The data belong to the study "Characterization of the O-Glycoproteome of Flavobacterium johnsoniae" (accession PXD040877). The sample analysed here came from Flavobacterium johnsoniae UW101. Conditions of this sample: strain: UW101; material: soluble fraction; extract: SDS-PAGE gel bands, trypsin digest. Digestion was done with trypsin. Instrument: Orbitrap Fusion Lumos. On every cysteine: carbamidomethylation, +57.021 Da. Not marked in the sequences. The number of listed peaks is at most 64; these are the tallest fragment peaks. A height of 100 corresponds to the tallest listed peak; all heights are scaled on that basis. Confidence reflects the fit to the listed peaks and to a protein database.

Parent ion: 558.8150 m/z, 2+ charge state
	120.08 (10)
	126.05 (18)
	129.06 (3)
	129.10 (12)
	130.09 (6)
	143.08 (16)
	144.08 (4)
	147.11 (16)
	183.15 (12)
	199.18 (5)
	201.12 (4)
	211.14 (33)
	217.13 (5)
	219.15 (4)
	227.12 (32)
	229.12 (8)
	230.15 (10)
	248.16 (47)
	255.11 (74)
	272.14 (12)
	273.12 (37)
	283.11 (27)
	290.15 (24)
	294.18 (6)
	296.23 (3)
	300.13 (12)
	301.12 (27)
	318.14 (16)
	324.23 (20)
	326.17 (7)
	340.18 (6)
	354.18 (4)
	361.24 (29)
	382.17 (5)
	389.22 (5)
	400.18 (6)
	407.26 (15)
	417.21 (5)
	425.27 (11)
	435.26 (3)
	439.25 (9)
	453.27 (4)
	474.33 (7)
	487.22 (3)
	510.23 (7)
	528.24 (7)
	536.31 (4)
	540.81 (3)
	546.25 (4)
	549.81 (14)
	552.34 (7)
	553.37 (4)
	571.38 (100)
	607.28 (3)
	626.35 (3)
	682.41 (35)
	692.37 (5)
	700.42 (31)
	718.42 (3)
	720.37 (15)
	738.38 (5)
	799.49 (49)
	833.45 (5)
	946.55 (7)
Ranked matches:
#1 (ac)-QFVEPLITK 75%
Precursor neutral mass: 1115.615 Da
Peak assignments: 120.08 is F immonium | 129.10 is y1-H2O | 130.09 is y1-NH3 | 143.08 is a1 | 147.11 is y1 | 183.15 is int(PL-CO) | 201.12 is int(VE-CO) | 211.14 is int(PL) | 229.12 is int(VE) | 230.15 is y2-H2O | 248.16 is y2 | 290.15 is a2 | 300.13 is b2-H2O | 301.12 is b2-NH3 | 318.14 is b2 | 324.23 is int(PLI) | 326.17 is int(VEP) | 340.18 is int(EPL) | 361.24 is y3 | 389.22 is a3 | 400.18 is b3-NH3 | 417.21 is b3 | 425.27 is int(PLIT) | 439.25 is int(VEPL) | 453.27 is int(EPLI) | 474.33 is y4 | 528.24 is b4-H2O | 546.25 is b4 | 549.81 is precursor-H2O++ | 553.37 is y5-H2O | 571.38 is y5 | 682.41 is y6-H2O | 700.42 is y6 | 738.38 is b6-H2O | 799.49 is y7 | 946.55 is y8